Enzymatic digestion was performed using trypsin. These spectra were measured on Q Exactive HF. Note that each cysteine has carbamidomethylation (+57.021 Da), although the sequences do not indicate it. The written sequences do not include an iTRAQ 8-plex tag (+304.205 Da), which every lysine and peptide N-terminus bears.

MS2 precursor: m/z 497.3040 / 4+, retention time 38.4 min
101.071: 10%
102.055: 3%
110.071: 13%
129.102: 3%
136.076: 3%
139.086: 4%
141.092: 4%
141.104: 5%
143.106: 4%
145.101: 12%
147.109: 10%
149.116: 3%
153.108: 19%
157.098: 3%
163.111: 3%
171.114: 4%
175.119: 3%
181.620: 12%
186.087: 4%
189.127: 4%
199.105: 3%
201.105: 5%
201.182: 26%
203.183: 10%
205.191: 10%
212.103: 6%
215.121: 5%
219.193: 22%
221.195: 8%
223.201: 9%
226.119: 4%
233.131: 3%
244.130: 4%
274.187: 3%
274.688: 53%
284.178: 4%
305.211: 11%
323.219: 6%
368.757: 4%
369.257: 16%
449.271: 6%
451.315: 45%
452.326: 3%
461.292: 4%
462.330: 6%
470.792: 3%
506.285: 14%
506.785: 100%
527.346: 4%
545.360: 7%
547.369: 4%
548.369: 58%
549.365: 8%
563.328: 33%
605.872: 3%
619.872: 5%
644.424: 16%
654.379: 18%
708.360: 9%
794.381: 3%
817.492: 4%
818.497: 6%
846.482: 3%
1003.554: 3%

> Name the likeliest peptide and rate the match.
KCDLISIPK
Confidence in the match: probable
Lower-ranked matches: none

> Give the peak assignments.
| m/z | ion |
|---|---|
| 274.688 | y2^2 |
| 305.211 | cleaved tag |
| 369.257 | b1^2 |
| 449.271 | b2^2 |
| 451.315 | y1 |
| 506.785 | b3^2 |
| 548.369 | y2 |
| 563.328 | b4^2 |
| 619.872 | b5^2 |
| 644.424 | y3-17 |
| 654.379 | b6-18^2 |

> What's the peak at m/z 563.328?
m/z 563.328: b4^2, the first 4 residues (KCDL), charge 2+.

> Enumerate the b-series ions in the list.
b1, b2, b3, b4 and b5.